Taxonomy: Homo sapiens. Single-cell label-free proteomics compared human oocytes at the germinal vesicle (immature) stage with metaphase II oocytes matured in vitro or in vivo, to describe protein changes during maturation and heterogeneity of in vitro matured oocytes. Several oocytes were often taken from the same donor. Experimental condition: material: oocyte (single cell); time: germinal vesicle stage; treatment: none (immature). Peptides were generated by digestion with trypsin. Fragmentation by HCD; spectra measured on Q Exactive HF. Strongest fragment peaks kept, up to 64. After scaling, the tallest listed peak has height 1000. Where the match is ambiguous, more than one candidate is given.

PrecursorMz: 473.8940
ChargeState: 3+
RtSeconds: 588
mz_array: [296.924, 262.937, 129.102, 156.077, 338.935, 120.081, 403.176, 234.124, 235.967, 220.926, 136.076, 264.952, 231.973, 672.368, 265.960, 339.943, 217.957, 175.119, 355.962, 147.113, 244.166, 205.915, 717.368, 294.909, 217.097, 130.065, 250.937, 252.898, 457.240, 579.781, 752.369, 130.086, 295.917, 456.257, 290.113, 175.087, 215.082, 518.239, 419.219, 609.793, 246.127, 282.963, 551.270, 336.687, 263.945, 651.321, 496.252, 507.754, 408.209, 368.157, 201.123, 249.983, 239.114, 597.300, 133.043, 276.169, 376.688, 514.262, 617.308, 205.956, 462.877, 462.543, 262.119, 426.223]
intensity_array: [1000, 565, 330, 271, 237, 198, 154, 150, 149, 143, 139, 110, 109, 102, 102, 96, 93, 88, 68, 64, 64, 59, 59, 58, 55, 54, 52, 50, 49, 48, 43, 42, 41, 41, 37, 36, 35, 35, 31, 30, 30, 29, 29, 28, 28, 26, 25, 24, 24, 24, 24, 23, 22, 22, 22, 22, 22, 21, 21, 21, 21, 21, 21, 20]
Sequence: NFGSYVTHETKH [almost certain]
Modifications: none
Elemental formula: C63H90N18O20
Calculated mass: 1418.6579 Da
Error: +1.6 ppm
Explained intensity: 18%
Bonds covered: 8 of 11
Observed mass: 1418.660 Da
Peptide ends: one end was not made by the enzyme
Order not shown by the fragments: N1-F2, E9-K11
Peak identities:
  120.081 Imm-F
  136.076 Imm-Y
  156.077 y1
  234.124 a2
  262.119 b2
  376.688 y6++
  426.223 y7++
  496.252 y4-H2O
  507.754 y8++
  514.262 y4
  551.270 y9++
  579.781 y10++
  651.321 y5
  752.369 y6